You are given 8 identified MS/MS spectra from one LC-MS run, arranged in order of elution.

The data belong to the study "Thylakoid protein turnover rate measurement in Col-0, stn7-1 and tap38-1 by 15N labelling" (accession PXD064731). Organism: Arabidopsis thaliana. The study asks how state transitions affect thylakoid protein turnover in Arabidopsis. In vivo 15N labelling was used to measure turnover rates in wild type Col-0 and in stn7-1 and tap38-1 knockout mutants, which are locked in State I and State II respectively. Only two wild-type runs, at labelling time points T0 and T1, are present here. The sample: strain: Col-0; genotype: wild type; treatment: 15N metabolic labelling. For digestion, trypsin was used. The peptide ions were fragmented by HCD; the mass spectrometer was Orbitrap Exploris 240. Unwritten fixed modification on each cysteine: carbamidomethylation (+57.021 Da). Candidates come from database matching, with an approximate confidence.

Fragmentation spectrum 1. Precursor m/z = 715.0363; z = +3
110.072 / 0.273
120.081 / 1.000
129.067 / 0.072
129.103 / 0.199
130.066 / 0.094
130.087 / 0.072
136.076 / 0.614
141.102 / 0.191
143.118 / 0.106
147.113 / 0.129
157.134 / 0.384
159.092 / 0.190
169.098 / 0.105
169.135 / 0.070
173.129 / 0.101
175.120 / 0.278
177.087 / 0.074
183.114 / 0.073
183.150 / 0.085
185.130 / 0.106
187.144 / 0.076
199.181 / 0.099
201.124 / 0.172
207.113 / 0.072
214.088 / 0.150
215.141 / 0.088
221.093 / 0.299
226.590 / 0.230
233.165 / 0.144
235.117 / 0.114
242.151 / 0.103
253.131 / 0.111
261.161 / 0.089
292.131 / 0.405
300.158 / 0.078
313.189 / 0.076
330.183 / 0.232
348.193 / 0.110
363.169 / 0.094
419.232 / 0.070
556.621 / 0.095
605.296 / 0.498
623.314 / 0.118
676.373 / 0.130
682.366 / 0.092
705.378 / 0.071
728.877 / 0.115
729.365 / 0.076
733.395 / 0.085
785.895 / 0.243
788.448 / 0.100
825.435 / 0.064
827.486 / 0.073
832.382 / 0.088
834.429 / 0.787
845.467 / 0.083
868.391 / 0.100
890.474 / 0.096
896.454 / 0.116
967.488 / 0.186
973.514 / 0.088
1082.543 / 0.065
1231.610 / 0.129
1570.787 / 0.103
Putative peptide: YGAIAPPELADSLYHADIAR, 90%
Precursor error: +5.8 ppm
Explained intensity: 33%
Bonds covered: 7 of 19
Assigned peaks: 110.072 -> immonium H; 136.076 -> immonium Y; 175.120 -> y1; 221.093 -> b2; 242.151 -> int. GAI; 292.131 -> b3; 300.158 -> int. LAD; 313.189 -> int. GAIA; 682.366 -> y6; 785.895 -> y14^2; 834.429 -> y15^2; 1231.610 -> y11; 1570.787 -> y14

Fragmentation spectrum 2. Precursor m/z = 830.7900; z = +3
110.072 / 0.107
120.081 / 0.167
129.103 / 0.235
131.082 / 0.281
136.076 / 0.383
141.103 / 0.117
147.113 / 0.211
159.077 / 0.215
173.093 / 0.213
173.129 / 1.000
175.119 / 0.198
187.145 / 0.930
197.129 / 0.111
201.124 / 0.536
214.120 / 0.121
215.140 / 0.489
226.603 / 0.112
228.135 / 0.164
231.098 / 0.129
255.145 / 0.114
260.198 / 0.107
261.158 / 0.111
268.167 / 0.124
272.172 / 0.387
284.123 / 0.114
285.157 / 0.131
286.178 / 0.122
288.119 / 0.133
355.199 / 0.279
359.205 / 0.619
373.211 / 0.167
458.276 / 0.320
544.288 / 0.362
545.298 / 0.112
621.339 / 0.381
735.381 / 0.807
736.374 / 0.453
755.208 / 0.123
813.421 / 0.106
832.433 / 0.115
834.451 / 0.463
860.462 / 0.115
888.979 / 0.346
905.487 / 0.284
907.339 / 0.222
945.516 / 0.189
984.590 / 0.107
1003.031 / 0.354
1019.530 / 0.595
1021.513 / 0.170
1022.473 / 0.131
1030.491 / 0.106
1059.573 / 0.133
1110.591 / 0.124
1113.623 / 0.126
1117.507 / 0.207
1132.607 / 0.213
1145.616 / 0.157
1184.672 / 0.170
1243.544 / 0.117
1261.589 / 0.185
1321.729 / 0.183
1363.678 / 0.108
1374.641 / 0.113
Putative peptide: SIATIDLGGNNIHAEGVNAIAQALK, 99%
Precursor error: +9.8 ppm
Explained intensity: 32%
Bonds covered: 12 of 24
Assigned peaks: 110.072 -> immonium H; 129.103 -> y1-H2O; 147.113 -> y1; 173.129 -> a2; 201.124 -> b2; 228.135 -> int. LGG; 260.198 -> y2; 268.167 -> int. IAT-H2O; 285.157 -> int. VNA; 286.178 -> int. IAT; 355.199 -> b4-H2O; 373.211 -> b4; 860.462 -> y17^2; 888.979 -> y18^2; 945.516 -> y19^2; 984.590 -> y10; 1003.031 -> y20^2; 1059.573 -> y21^2; 1113.623 -> y11; 1145.616 -> y23^2; 1184.672 -> y12; 1321.729 -> y13

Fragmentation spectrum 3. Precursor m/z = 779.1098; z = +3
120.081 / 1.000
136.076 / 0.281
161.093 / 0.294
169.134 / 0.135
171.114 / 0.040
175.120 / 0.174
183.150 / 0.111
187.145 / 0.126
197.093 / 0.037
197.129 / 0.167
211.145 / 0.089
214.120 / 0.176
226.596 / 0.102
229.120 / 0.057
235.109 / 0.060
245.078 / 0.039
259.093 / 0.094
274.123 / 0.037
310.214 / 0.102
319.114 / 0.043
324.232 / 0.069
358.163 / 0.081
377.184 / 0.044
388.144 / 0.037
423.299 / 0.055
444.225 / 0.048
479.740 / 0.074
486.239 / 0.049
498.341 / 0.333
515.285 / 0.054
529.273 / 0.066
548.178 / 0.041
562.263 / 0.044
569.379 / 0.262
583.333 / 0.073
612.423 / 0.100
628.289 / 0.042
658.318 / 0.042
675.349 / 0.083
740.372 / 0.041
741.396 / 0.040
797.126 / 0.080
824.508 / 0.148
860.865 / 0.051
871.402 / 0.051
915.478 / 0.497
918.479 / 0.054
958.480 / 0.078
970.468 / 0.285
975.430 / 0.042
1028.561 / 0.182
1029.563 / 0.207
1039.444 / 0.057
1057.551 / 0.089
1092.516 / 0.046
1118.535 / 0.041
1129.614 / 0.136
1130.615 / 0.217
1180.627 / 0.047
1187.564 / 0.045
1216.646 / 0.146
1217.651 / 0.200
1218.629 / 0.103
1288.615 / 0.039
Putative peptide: RGGSPGDLFAVIEVIPDPVLKR, 90%
Precursor error: +0.7 ppm
Explained intensity: 29%
Bonds covered: 7 of 21
Assigned peaks: 120.081 -> immonium F; 175.120 -> y1; 310.214 -> int. VIP; 444.225 -> b9^2; 479.740 -> b10^2; 498.341 -> y4-NH3; 529.273 -> b11^2; 612.423 -> y5; 740.372 -> b8; 824.508 -> y7; 958.480 -> b10; 1057.551 -> b11

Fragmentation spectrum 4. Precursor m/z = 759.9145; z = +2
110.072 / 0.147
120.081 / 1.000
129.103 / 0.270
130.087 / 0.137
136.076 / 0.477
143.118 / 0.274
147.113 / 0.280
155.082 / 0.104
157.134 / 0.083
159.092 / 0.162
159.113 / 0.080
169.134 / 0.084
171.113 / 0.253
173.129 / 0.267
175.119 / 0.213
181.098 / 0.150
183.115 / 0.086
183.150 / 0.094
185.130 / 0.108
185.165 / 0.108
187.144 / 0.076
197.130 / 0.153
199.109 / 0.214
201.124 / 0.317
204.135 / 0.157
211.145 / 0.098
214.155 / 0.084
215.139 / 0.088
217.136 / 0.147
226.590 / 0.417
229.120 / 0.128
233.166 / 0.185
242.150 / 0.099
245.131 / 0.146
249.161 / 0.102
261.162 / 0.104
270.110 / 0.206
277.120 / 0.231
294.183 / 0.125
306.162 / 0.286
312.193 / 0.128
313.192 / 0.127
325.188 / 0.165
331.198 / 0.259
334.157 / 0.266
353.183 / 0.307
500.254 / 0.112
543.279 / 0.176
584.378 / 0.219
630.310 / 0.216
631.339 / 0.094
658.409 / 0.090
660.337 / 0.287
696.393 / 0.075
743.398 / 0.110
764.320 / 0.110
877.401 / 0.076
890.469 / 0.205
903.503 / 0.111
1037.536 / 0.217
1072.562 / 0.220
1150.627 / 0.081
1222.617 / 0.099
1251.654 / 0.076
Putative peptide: GLPTLFFISPDPSK, 99%
Precursor error: +1.0 ppm
Explained intensity: 34%
Bonds covered: 10 of 13
Assigned peaks: 120.081 -> immonium F; 129.103 -> y1-H2O; 130.087 -> y1-NH3; 143.118 -> a2; 147.113 -> y1; 171.113 -> b2; 294.183 -> int. LPT-H2O; 312.193 -> int. LPT; 313.192 -> y3-H2O; 331.198 -> y3; 543.279 -> y5; 630.310 -> y6; 743.398 -> y7; 890.469 -> y8; 1037.536 -> y9; 1150.627 -> y10; 1251.654 -> y11

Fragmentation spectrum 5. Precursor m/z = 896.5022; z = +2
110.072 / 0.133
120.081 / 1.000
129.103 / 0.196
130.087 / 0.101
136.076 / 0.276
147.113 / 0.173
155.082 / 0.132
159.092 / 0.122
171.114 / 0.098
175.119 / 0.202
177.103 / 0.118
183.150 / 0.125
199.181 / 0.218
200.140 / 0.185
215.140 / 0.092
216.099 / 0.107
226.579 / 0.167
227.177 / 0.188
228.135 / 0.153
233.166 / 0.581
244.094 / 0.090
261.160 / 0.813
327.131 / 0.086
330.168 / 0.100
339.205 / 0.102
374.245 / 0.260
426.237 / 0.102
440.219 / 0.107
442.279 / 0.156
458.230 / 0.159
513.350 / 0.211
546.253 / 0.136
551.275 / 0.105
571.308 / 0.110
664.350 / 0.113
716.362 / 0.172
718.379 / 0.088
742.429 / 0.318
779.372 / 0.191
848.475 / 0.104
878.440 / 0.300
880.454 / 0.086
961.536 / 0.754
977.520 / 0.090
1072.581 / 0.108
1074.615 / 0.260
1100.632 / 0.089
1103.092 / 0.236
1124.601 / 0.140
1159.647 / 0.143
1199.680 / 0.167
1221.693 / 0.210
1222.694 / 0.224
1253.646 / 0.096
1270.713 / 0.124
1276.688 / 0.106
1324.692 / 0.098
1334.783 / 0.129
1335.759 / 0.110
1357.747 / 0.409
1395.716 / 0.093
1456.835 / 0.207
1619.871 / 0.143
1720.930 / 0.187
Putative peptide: GASELLFLPAYVDVAVK, 90%
Precursor error: +4.5 ppm
Explained intensity: 35%
Bonds covered: 6 of 16
Assigned peaks: 120.081 -> immonium F; 129.103 -> y1-H2O; 130.087 -> y1-NH3; 136.076 -> immonium Y; 147.113 -> y1; 216.099 -> b3; 327.131 -> b4-H2O; 330.168 -> int. SEL; 374.245 -> int. LLF; 440.219 -> b5-H2O; 458.230 -> b5; 571.308 -> b6; 718.379 -> b7; 961.536 -> y9; 1074.615 -> y10; 1221.693 -> y11; 1222.694 -> y11 isotope; 1334.783 -> y12

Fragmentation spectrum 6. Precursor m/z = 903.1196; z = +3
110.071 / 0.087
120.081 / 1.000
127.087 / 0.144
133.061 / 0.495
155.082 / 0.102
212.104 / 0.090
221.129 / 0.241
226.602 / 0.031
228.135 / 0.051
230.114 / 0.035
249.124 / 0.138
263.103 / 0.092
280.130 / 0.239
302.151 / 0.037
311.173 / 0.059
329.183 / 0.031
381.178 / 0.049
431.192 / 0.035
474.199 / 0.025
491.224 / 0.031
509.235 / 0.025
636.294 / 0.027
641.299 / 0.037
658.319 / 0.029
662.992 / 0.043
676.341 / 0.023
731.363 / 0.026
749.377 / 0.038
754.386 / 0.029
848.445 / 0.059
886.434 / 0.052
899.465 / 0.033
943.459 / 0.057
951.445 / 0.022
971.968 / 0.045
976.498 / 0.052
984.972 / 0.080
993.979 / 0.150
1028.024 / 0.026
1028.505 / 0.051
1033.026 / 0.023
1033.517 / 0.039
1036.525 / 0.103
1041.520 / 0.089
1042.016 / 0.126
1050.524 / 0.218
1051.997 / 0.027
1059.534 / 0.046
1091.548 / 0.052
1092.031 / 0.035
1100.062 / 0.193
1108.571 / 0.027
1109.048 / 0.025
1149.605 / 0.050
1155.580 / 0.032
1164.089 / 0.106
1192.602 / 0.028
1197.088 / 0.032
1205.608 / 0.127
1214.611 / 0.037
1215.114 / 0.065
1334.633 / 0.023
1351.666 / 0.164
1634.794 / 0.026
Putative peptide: GPFENLLQHLSDPWHNTIVQTFN, 99%
Precursor error: +6.6 ppm
Explained intensity: 88%
Bonds covered: 17 of 22
Assigned peaks: 110.071 -> immonium H; 120.081 -> immonium F; 127.087 -> a2; 133.061 -> y1; 155.082 -> b2; 212.104 -> int. QT-H2O; 221.129 -> int. TF-CO; 228.135 -> int. NL; 230.114 -> int. QT; 249.124 -> int. TF; 263.103 -> y2-NH3; 280.130 -> y2; 302.151 -> b3; 311.173 -> int. NTI-H2O; 329.183 -> int. NTI; 381.178 -> y3; 431.192 -> b4; 491.224 -> y4-H2O; 509.235 -> y4; 636.294 -> int. PWHNT; 641.299 -> b6-NH3; 658.319 -> b6; 676.341 -> b12^2; 749.377 -> int. PWHNTI; 754.386 -> b7-NH3; 886.434 -> b15^2; 899.465 -> b8; 943.459 -> b16^2; 984.972 -> b17-H2O^2; 993.979 -> b17^2; 1036.525 -> b9; 1041.520 -> b18-H2O^2; 1042.016 -> b18-NH3^2; 1050.524 -> b18^2; 1091.548 -> b19-NH3^2; 1100.062 -> b19^2; 1149.605 -> b10; 1155.580 -> b20-NH3^2; 1164.089 -> b20^2; 1205.608 -> b21-H2O^2; 1214.611 -> b21^2; 1215.114 -> b21^2 isotope; 1334.633 -> b12-NH3; 1351.666 -> b12; 1634.794 -> b14

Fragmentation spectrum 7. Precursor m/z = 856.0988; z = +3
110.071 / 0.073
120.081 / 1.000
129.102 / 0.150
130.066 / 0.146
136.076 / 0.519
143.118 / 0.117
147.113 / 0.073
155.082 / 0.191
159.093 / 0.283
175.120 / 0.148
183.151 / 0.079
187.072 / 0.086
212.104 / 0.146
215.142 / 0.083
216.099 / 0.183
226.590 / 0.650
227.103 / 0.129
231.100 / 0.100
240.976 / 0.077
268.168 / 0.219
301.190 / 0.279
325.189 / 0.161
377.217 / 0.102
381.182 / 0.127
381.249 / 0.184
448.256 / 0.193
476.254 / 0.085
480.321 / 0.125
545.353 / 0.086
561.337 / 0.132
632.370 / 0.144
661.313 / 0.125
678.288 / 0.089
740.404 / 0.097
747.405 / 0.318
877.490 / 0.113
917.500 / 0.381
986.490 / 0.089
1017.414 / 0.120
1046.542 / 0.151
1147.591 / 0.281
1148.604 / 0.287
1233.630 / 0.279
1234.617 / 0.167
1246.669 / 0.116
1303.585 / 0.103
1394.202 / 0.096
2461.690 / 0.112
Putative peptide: EPATLLEYSMNAVTEGIDAIATTR, 90%
Precursor error: +4.4 ppm
Explained intensity: 36%
Bonds covered: 11 of 23
Assigned peaks: 136.076 -> immonium Y; 175.120 -> y1; 227.103 -> b2; 377.217 -> y3; 381.182 -> b4-H2O; 448.256 -> y4; 561.337 -> y5; 632.370 -> y6; 747.405 -> y7; 917.500 -> y9; 986.490 -> b9-H2O; 1046.542 -> y10; 1147.591 -> y11; 1148.604 -> y11 isotope; 1246.669 -> y12; 1303.585 -> b12-NH3

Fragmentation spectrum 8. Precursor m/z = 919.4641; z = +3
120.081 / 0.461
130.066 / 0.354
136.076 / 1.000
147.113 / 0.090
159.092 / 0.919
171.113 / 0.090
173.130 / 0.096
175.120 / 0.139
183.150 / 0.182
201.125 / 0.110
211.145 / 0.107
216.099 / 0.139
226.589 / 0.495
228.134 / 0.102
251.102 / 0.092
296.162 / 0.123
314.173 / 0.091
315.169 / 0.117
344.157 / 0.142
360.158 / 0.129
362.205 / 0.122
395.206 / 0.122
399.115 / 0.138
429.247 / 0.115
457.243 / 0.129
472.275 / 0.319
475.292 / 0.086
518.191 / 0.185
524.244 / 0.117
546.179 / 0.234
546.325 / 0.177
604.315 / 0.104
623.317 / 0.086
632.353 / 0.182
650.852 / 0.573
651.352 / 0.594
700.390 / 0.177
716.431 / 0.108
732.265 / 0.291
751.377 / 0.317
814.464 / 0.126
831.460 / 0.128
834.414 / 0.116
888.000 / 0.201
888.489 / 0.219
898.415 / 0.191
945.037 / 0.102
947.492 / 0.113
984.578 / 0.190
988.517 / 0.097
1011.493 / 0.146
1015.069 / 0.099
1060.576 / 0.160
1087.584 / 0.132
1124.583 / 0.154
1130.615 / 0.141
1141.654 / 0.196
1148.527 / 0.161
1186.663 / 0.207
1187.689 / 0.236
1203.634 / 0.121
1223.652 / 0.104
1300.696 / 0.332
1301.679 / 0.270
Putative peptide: [+42.0106]-ASLNPFDLLGDDAEDPSQLAVALSQK, 90%
Precursor error: +5.5 ppm
Explained intensity: 11%
Bonds covered: 7 of 25
Assigned peaks: 120.081 -> immonium F; 147.113 -> y1; 296.162 -> b3-H2O; 314.173 -> b3; 362.205 -> y3; 475.292 -> y4; 546.325 -> y5; 716.431 -> y7; 1141.654 -> y11